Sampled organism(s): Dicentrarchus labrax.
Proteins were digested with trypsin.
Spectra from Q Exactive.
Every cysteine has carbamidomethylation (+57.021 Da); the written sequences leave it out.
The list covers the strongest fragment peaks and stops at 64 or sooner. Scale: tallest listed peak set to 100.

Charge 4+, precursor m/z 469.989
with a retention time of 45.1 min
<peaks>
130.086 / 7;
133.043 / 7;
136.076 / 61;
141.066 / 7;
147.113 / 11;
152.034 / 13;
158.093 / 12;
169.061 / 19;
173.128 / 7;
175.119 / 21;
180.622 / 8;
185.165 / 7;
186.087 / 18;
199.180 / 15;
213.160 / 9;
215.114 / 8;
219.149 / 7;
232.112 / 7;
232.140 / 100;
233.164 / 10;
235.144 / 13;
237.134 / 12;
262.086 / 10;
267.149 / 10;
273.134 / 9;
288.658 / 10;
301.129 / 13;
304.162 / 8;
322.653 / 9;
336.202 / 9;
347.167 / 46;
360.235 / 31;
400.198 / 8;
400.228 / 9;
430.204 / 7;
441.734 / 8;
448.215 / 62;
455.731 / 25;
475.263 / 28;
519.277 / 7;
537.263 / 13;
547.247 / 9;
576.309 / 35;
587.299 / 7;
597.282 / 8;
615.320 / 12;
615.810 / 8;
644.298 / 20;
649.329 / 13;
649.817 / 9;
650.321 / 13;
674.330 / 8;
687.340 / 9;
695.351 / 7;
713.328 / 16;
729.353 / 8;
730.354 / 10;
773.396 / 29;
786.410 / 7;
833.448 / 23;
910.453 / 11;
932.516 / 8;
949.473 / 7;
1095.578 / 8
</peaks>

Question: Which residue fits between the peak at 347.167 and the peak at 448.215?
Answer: Gap: 101.048 | Match: threonine (T) | Residue mass: 101.048

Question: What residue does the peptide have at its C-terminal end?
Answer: R, that is, arginine.

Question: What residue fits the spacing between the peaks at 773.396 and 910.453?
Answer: Taking the difference yields 137.057, in agreement with histidine (H), residue mass 137.059.

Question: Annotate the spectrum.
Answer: 175.119: y1, 232.140: y2, 347.167: y3, 448.215: y4, 674.330: b6, 773.396: b7, 910.453: b8, 455.731: b8²⁺, 537.263: b9²⁺, 158.093: y1-NH3, 215.114: y2-NH3, 430.204: y4-H2O, 687.340: y7-H2O, 786.410: y8-H2O, 949.473: y9-H2O, 649.817: b12-H2O²⁺, 186.087: internal GQ, 237.134: internal VH, 262.086: internal TC, 273.134: internal HY-CO, 301.129: internal HY, 336.202: internal VVH, 400.198: internal VHY, 133.043: immonium C(cam), 136.076: immonium Y, 650.321: b12-H2O²⁺ 13C

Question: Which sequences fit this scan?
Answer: KGQTCVVHYVGSLTDGR
Posterior probability: 0.90

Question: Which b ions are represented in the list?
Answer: b6, b7, b8 and b9.